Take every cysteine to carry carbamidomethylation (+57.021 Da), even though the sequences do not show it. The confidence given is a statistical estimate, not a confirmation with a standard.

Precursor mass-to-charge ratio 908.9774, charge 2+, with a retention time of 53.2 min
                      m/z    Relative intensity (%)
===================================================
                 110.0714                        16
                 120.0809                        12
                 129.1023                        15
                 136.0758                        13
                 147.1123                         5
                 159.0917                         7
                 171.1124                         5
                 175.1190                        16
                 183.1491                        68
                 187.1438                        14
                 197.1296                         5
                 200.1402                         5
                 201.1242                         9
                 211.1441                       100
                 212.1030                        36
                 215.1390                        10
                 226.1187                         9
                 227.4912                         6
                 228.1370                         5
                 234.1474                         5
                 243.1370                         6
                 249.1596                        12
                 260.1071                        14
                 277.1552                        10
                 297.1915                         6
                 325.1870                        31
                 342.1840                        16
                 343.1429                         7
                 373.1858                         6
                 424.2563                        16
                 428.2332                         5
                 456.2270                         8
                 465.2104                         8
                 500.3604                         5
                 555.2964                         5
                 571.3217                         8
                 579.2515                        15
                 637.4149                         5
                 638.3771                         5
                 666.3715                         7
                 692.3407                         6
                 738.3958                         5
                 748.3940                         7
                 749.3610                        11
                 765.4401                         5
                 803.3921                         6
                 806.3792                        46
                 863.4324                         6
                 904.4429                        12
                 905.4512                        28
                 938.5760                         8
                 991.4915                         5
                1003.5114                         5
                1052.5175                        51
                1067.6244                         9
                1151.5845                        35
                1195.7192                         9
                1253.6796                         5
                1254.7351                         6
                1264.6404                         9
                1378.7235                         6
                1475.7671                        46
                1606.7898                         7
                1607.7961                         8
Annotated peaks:
211.1441 → b2
183.1491 → a2
1052.5175 → y10
1475.7671 → y14
806.3792 → y8
212.1030 → int. PN
1151.5845 → y11
325.1870 → int. PNI
905.4512 → y9
424.2563 → int. PNIV
342.1840 → b3
129.1023 → y1-H2O
579.2515 → y5
120.0809 → imm. F
749.3610 → y7
456.2270 → int. IMPN
465.2104 → y4
571.3217 → int. PNIVF
1607.7961 → y15 M+1
666.3715 → b6
748.3940 → b7-NH3
1606.7898 → y15
343.1429 → int. MPN
1378.7235 → y13
692.3407 → y6
234.1474 → y2
765.4401 → b7
738.3958 → y14++
171.1124 → int. GI
147.1123 → y1
Interpretation: PIMPNIVFVGGINCASK
Probability correct: 99%
Modifications: only the fixed ones | Monoisotopic mass: 1815.9375 Da | Backbone bonds with an ion: 13 of 16 | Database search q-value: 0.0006 | Species: Bos taurus | Observed mass: 1815.940 Da | Order not fixed by the main ion series: P1-I2, N5-I6, C14-A15

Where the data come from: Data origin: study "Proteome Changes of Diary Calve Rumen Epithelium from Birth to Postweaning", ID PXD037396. Organism of origin: Bos taurus. Conditions of this sample: strain: Holstein; material: rumen epithelium. Proteins were digested with trypsin. Spectra from Q Exactive HF, fragmentation method HCD.